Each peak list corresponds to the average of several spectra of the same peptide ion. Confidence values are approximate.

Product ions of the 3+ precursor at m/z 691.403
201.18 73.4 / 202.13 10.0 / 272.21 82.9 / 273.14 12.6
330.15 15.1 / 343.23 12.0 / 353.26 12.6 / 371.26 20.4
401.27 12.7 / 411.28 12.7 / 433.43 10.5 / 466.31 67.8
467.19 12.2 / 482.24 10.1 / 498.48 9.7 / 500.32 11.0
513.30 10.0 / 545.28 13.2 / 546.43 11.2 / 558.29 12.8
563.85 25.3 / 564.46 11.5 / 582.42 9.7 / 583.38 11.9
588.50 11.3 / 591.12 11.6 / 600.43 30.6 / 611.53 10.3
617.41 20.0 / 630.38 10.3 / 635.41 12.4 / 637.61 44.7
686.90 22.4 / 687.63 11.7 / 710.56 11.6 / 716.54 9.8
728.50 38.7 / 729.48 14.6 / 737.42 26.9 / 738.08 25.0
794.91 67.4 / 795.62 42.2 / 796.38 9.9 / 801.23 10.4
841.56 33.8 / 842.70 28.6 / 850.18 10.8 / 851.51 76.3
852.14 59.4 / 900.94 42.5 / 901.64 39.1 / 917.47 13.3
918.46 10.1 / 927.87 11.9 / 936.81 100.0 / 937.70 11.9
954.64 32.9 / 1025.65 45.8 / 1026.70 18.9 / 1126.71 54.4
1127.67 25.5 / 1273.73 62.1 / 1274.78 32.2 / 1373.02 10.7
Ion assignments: 936.81 y17(2+), 272.21 b3, 851.51 y15(2+), 201.18 b2, 466.31 y4, 794.91 y14(2+), 1273.73 y11, 1126.71 y10, 1025.65 y9, 637.61 y11(2+), 900.94 y16(2+), 841.56 y7, 954.64 y8, 1274.78 y11 M+1, 737.42 y13(2+), 1127.67 y10 M+1, 563.85 y10(2+), 686.90 y12(2+), 371.26 b4, 1026.70 y9 M+1, 353.26 b4-H2O, 467.19 y4 M+1, 343.23 a4, 513.30 y9(2+)
Proposed sequence: SLAVLDTVFTALL(+6.02)QKPHGR
Confidence: 0.99
Elemental formula: C88[13C]6H156N26O26
Calculated monoisotopic mass: 2071.1885 Da
Intensity explained: 61%
Taxon: Escherichia coli
Stretches of unproven order: S1-L2, L13-K15, P16-R19

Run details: The sample material stems from Escherichia coli. The technique used to fragment the peptides was HCD. MS2 resolution: low (0.5 m/z tolerance).